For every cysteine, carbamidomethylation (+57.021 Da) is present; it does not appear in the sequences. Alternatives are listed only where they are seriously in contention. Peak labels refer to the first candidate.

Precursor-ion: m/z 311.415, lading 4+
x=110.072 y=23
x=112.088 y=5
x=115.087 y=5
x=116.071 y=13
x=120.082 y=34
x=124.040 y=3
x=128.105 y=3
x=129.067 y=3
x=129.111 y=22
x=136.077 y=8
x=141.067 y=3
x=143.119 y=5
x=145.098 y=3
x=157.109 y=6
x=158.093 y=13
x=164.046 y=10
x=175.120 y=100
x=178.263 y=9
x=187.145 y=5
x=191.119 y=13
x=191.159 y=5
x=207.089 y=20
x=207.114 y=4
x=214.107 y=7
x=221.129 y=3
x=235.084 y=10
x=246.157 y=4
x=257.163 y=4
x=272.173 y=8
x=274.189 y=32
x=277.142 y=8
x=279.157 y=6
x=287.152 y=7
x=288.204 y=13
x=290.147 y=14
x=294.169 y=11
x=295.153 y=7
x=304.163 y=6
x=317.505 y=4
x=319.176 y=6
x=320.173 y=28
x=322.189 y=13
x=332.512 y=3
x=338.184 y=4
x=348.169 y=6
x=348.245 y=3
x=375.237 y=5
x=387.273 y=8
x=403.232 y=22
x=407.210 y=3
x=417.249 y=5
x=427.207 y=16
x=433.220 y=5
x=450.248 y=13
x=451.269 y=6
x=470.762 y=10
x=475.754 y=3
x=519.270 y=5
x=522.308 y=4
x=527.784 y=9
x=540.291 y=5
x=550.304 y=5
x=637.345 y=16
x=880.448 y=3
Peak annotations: {"y1": 175.120, "y2": 290.147, "y3": 427.207, "y3++": 214.107, "y4": 540.291, "y5": 637.345, "y5++": 319.176, "y7++": 470.762, "y8++": 527.784, "y1-H2O": 157.109, "y1-NH3": 158.093, "y8-NH3++": 519.270, "imm H": 110.072, "imm R-NH3": 112.088, "imm F": 120.082}
Call: STNFRPLHDR (prob. 0.99)
Modified residues: none
Intensity explained: 40%
Bonds covered: 7 of 9
Protein match: Co-chaperonin GroES (groESch1, Q2KBZ6)
Position in protein: 3-12
Cleavage: one end was not made by the enzyme

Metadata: This one is from Rhizobium etli CFN 42. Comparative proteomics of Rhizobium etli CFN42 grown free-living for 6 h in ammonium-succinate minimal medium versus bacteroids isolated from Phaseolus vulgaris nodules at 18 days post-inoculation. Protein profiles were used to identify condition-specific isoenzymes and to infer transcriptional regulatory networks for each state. Sample conditions: strain: CFN42; material: bacteroids from root nodules; setting: symbiosis with Phaseolus vulgaris; time: 18 days post-inoculation. Proteolysis was carried out with trypsin. Acquisition: HCD on LTQ.